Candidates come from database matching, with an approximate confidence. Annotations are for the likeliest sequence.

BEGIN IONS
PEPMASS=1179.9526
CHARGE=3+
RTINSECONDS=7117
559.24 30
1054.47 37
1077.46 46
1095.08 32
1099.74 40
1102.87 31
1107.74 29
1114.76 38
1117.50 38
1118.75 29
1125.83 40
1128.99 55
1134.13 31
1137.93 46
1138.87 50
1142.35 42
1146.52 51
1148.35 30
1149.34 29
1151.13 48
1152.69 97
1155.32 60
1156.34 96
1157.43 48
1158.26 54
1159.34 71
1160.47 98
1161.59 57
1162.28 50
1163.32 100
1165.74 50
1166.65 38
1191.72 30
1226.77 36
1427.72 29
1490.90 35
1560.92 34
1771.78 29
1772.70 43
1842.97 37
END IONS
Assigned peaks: {"y5": 559.24, "b9": 1054.47, "y20++": 1128.99, "b20-H2O++": 1138.87, "b15": 1771.78, "b16": 1842.97}
Top hit: [Carbamidomethyl]-IC[Carbamidomethyl]ELLPEAAINDVYLAPLLQC[Carbamidomethyl]LIEGLSAEPR - low
Measured neutral mass: 3536.836 Da

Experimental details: The proteins had been digested by trypsin. The peptide ions were fragmented by CID. Fragment masses are of low resolution, good to about 0.5 m/z.